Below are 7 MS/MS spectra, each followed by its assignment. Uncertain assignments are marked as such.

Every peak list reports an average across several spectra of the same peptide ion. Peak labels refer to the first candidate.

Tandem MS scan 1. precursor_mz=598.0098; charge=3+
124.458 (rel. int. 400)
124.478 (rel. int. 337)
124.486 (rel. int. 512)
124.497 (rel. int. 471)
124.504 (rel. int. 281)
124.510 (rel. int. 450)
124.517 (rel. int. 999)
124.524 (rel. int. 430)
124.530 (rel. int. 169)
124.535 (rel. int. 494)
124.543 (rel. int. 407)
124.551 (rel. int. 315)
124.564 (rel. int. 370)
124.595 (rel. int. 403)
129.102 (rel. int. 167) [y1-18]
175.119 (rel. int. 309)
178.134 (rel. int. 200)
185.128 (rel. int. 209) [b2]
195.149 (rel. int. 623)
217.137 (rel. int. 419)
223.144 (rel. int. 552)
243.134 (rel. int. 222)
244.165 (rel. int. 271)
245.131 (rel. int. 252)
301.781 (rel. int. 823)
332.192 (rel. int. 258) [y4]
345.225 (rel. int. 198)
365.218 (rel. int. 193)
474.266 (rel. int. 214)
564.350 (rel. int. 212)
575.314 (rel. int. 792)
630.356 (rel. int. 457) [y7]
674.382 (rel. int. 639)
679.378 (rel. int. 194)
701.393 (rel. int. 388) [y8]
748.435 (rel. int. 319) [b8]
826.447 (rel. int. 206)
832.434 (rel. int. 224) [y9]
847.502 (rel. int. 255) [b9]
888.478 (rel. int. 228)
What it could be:
- LAAQPPAVVLMAGLQGAGK (confidence 90%)

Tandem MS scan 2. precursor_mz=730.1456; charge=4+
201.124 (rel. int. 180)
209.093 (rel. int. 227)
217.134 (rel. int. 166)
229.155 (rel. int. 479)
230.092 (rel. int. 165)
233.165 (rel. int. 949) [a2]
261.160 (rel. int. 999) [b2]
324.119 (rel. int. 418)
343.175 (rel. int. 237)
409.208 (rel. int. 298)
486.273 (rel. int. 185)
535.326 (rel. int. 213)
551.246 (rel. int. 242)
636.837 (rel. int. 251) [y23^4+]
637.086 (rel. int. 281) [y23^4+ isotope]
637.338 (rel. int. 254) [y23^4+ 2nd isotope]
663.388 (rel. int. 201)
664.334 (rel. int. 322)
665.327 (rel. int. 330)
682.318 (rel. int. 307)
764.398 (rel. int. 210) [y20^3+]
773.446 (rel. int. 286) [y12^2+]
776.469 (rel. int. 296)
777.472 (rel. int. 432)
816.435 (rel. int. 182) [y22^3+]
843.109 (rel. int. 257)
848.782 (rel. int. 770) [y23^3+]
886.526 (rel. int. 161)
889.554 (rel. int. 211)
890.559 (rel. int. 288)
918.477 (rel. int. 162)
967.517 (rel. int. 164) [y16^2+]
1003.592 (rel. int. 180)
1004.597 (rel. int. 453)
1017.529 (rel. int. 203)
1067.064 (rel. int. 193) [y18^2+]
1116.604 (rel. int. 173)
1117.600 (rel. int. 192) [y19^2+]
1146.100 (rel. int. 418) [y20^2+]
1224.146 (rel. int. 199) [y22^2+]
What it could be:
- LFLPGVGTAQAAMDQVRERELFDLIK (confidence 90%)

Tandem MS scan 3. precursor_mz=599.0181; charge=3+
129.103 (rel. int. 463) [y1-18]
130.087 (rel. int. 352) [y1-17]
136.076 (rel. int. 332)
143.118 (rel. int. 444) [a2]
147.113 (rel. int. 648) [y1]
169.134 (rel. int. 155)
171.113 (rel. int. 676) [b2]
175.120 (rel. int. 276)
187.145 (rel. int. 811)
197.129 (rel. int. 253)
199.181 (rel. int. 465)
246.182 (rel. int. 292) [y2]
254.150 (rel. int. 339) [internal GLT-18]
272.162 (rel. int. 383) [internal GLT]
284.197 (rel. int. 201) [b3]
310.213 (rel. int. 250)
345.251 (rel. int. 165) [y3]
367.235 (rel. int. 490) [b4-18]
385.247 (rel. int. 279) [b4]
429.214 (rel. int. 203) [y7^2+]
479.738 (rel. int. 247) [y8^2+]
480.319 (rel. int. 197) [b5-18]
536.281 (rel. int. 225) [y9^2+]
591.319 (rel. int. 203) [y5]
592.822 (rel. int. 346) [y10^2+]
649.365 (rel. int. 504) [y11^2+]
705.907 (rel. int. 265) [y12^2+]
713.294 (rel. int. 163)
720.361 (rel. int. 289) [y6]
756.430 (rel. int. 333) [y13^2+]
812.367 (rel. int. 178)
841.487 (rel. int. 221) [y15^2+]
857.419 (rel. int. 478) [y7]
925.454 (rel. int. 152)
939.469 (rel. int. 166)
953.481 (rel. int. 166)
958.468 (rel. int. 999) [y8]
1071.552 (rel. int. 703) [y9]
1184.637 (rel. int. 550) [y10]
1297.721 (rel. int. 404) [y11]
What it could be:
- LGLTILLITHEMDVVK (confidence 99%)

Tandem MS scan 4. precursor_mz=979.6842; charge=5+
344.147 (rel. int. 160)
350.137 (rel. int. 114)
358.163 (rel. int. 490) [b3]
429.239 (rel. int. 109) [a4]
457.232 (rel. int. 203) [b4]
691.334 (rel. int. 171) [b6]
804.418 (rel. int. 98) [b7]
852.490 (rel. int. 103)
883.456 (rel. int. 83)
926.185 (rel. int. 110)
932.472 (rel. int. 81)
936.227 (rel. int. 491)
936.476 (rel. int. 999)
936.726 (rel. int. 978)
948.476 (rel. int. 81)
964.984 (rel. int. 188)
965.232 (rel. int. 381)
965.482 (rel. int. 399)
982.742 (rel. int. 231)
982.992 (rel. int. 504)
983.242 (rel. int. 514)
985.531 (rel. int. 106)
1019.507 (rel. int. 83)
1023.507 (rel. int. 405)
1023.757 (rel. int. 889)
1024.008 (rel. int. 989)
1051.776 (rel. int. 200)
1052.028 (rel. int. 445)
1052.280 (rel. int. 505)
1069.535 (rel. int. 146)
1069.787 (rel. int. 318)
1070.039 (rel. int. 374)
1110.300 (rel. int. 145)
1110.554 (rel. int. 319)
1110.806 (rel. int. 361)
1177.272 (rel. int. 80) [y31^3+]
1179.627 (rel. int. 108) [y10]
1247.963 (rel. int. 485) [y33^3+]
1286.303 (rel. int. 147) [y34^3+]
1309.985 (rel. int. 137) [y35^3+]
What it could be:
- LDEVYALYADPDADFDKLAAEQGRLEEIIQAHDGHNLNVQLER (confidence 60%)

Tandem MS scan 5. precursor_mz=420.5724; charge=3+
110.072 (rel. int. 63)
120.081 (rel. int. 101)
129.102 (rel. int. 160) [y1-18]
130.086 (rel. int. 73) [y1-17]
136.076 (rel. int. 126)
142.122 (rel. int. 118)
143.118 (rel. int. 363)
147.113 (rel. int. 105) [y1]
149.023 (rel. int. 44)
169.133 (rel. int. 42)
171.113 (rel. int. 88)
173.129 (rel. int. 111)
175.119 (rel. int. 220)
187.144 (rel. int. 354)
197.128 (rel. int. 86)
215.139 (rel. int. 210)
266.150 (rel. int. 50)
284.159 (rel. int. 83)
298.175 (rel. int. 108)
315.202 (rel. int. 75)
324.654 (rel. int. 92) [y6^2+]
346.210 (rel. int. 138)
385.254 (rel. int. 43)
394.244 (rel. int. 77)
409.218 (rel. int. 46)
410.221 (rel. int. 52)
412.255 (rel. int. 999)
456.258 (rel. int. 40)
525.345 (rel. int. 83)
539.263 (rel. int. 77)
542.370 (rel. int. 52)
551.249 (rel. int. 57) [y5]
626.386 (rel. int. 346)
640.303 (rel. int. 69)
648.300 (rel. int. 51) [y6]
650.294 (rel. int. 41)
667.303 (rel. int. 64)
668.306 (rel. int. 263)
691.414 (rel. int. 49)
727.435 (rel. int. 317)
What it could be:
- KVLISAPAGEM(+15.99)K (confidence 90%)

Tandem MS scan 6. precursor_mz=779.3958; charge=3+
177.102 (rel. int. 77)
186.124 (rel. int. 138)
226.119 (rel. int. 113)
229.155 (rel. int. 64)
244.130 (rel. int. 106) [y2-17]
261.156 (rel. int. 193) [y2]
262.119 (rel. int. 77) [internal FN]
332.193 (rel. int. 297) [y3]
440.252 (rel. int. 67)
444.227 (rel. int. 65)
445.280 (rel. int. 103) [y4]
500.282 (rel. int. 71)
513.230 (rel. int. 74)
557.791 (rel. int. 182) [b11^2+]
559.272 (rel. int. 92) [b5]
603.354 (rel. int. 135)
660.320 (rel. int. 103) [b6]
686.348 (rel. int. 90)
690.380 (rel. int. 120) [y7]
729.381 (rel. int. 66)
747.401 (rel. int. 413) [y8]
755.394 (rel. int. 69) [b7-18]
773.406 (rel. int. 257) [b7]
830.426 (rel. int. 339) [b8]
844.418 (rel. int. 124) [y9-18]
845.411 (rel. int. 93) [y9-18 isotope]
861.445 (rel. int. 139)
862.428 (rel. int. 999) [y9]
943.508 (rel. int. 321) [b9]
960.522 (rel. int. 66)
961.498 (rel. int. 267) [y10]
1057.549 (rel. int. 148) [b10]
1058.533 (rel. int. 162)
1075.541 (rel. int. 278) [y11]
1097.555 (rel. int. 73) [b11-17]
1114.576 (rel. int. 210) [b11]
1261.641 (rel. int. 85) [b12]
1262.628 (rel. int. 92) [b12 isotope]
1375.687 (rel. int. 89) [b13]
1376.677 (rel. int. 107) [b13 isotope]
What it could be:
- KIDSDTLGLNGFNVN(+0.98)GSGTIANK (confidence 95%)

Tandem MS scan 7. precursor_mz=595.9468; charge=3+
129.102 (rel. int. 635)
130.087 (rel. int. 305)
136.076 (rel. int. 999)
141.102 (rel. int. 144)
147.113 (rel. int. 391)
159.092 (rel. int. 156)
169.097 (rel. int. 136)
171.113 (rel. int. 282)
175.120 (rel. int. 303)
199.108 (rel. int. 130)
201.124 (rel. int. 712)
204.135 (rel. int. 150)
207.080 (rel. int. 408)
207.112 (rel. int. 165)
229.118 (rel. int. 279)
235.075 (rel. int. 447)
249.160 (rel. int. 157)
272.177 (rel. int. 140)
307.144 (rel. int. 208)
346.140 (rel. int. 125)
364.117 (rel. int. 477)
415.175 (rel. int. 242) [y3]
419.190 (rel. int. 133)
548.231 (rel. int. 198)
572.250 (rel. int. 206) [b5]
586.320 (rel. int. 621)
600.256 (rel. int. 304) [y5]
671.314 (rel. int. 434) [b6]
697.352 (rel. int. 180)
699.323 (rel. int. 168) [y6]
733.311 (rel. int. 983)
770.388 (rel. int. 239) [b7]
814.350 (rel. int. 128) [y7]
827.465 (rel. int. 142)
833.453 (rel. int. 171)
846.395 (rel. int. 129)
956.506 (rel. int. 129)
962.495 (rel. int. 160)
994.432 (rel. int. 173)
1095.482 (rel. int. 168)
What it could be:
- KPADC(+57.02)VVTTDVGQHQM (confidence 90%)

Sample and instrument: The sample comes from Escherichia coli. Fragmentation | HCD.